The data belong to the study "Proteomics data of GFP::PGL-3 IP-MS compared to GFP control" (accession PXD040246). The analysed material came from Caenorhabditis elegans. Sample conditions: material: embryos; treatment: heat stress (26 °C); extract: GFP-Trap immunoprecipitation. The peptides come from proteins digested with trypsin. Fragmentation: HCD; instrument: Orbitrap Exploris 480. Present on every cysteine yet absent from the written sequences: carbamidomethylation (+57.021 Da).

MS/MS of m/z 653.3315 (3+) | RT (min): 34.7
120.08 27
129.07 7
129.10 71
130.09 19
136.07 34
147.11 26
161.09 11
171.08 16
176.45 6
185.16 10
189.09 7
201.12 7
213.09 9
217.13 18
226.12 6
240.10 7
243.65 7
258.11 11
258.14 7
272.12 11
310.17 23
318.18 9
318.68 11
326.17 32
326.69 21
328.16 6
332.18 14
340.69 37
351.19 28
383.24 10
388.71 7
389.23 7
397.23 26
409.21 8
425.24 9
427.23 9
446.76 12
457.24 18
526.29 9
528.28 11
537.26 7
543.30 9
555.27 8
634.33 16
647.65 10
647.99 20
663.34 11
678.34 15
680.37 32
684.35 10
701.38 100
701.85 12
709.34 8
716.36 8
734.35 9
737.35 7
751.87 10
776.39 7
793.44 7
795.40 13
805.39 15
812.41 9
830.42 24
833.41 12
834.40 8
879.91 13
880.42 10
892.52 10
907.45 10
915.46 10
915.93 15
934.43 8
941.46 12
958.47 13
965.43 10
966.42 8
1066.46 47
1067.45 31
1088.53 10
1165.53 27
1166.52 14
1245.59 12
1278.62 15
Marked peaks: y1 +K = 147.11 | y2 +Y = 310.17 | y3 +F = 457.24 | y4 +A = 528.28 | y6 +NY = 805.39 | y7 +C = 965.43 | y8 +T = 1066.46 | y9 +V = 1165.53 | y10 +L = 1278.62 | y15++ = 915.46 | b5 = 543.30 | b6 +H = 680.37 | b6++ = 340.69 | b7++ +L = 397.23 | b8 +V = 892.52 | b8++ = 446.76 | b11++ +TCN = 634.33 | y1-H2O = 129.10 | y1-NH3 = 130.09 | b4-NH3 = 425.24 | b5-NH3 = 526.29 | b6-NH3 = 663.34 | b6-NH3++ = 332.18 | b7-NH3++ = 388.71 | prec-NH3+++ = 647.65 | imm. F = 120.08 | imm. Y = 136.07
Top hit: KALETHLVTCNYAFYK
Confidence: 0.99
Molecular formula: C90H136N22O25S
Matched intensity: 43%
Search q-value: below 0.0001
Source protein: DUF1308 domain-containing protein (CELE_F33G12.3, Q19987)
Residues: 58-73
Species: Caenorhabditis elegans
Residues whose order the peaks leave open: A2-T5